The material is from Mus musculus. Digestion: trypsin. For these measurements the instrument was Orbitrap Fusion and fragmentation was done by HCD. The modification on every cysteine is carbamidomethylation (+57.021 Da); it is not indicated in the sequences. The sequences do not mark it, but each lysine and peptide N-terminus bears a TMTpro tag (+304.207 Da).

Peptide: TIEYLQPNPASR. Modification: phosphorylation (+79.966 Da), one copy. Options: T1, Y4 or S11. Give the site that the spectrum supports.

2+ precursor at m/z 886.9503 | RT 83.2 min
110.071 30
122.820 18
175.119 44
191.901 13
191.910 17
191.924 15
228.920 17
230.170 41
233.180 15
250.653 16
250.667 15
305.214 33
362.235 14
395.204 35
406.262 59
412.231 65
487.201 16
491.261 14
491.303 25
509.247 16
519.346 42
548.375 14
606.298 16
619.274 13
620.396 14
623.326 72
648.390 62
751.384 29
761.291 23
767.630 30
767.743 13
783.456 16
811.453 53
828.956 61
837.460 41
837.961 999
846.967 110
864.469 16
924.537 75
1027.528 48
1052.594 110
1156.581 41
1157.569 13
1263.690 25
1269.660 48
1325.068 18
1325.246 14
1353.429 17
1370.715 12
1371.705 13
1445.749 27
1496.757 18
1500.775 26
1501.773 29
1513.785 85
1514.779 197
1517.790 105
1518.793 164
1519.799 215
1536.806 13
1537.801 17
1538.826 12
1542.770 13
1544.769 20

Ion(s) b4 at 811.453, b5 at 924.537 and b6 at 1052.594: match for S11, no match for Y4. S11 accounts for b3 at 648.390, b5 at 924.537 and b6 at 1052.594, which T1 cannot do. The modification lies on S11, hence TIEYLQPNPAS[Phospho]R.

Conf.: 99%
Peaks accounted for:
y1 +R	175.119
b1 +T	406.262
b2 +I	519.346
b3 +E	648.390
b4 +Y	811.453
b5 +L	924.537
b6 +Q	1052.594
b8 +PN	1263.690
y4-98	412.231
y6-98	623.326
y7-98	751.384
y8-98	864.469
y9-98	1027.528
y10-98	1156.581
y11-98	1269.660
a3	620.396
a4	783.456
precursor-98^2+	837.961
tag ion	305.214